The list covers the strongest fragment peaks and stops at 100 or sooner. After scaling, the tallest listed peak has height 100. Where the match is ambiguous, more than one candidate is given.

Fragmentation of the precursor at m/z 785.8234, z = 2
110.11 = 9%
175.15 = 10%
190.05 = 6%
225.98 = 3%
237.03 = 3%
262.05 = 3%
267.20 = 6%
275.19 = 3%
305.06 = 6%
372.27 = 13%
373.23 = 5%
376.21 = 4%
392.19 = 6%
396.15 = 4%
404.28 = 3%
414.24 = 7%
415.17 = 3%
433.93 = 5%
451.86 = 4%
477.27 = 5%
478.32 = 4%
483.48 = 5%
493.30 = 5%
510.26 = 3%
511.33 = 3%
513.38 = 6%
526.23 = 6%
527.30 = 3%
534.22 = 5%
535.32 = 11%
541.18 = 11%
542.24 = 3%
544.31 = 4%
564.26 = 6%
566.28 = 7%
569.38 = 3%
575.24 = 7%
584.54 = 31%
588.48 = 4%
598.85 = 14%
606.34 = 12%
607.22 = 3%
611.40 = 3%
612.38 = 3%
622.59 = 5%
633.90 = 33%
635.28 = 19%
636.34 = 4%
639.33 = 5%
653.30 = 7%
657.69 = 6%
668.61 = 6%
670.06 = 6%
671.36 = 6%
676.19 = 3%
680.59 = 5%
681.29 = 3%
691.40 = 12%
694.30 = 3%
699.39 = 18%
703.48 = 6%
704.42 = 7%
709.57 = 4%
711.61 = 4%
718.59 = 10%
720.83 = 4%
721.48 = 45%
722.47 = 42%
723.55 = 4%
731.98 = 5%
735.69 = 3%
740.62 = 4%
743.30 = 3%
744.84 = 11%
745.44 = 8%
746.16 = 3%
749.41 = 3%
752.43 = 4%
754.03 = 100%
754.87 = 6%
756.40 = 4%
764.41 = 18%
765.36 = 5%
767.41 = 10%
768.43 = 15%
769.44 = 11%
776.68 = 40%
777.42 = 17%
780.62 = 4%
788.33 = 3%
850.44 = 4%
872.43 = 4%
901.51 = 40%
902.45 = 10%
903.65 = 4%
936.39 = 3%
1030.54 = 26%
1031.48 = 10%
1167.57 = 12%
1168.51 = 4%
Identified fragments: 175.15 y1 | 392.19 y3 | 493.30 y4 | 564.26 y5 | 635.28 y6 | 764.41 y7 | 901.51 y8 | 1030.54 y9 | 1167.57 y10 | 584.54 y10^2+ | 633.90 y11^2+ | 691.40 y12^2+ | 190.05 b1 | 305.06 b2 | 404.28 b3 | 541.18 b4 | 936.39 b7 | 376.21 a3 | 513.38 a4 | 776.68 precursor-H2O^2+ | 110.11 imm. H | 542.24 b4 M+1 | 636.34 y6 M+1 | 765.36 y7 M+1 | 902.45 y8 M+1 | 1031.48 y9 M+1 | 1168.51 y10 M+1
Rank 1: [+42.0106]-M[+15.9949]DVHEHEAATGC[+57.0215]R
Probability correct: 99%
Mods: acetylation on the N-terminus, oxidation on M1 and carbamidomethylation on C12
Theoretical neutral mass: 1569.6300 Da
Explained intensity: 37%
Bonds covered: 11 of 12
Source protein: Protein transport protein SEC23 (TGME49_291680, A0A125YTJ1)
Location: 1-13
Protein's organism: Toxoplasma gondii
Precursor neutral mass: 1569.632 Da
Order taken from the database: G11-C12

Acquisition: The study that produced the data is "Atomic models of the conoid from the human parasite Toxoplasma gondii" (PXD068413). Sampled organism(s): Toxoplasma gondii. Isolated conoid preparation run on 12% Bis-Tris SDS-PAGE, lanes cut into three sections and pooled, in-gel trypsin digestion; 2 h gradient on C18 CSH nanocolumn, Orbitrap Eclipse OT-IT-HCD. The proteins underwent trypsin digestion. The mass spectrometer used for acquisition was Orbitrap Eclipse. The fragment scans are low resolution (about ±0.5 m/z).